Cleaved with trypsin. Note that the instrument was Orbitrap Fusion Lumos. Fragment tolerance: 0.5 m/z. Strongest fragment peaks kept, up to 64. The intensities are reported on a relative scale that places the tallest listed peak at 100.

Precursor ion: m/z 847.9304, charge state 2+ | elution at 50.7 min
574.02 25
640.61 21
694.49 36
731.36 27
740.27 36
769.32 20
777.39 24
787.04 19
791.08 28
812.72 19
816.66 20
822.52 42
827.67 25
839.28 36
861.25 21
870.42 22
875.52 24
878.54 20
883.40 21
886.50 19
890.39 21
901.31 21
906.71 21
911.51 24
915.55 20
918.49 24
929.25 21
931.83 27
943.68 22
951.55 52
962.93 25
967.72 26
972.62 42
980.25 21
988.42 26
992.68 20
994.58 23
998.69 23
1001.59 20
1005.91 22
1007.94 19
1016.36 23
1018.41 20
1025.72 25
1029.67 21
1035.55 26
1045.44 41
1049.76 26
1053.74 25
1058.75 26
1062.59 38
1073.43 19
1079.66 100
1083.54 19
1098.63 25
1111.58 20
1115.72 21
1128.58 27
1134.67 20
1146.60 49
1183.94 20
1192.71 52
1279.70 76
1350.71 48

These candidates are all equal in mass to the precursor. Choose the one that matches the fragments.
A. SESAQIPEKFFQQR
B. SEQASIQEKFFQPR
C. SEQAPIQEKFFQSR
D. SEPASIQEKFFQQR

(B)
Matches among the b and y ions: 3 for A, 10 for B, 6 for C and 1 for D.

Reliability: firm, 99%
Ion assignments: y(10)^2+ at 640.61 | y(5) at 694.49 | y(12)^2+ at 740.27 | y(6) at 822.52 | p-H2O^2+ at 839.28 | y(7) at 951.55 | b(9) at 1001.59 | y(8)-NH3 at 1062.59 | y(8) at 1079.66 | y(9) at 1192.71 | y(10) at 1279.70 | y(11) at 1350.71